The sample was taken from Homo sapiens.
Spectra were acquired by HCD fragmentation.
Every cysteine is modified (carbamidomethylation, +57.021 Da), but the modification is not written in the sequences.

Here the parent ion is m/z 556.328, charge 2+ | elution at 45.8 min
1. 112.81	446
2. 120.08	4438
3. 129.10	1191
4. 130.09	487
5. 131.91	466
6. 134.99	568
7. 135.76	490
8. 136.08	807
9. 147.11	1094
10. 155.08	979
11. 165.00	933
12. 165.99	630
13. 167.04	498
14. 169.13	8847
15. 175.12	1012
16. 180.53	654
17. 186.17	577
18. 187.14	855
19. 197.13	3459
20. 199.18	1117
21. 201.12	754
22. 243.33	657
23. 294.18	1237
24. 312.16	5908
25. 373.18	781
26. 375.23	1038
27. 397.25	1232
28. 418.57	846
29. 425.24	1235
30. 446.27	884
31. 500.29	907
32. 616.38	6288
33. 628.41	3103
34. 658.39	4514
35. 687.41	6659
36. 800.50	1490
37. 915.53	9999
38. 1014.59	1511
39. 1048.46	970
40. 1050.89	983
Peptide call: PVN[Deamidated]LAGLATVR (0.99)
Theoretical neutral mass: 1110.6397 Da; Intensity explained: 62%; From protein: Disabled homolog 2-interacting protein (DAB2IP, Q5VWQ8); Precursor neutral mass: 1110.641 Da; Order not shown by the fragments: G6-L7, T9-V10
Interpreted peaks:
175.12 → y1 +R
375.23 → y3 +TV
446.27 → y4 +A
616.38 → y6 +GL
687.41 → y7 +A
800.50 → y8 +L
915.53 → y9 +N[Deamidated]
1014.59 → y10 +V
197.13 → b2 +PV
312.16 → b3 +N[Deamidated]
425.24 → b4 +L
169.13 → a2
397.25 → a4
201.12 → TV internal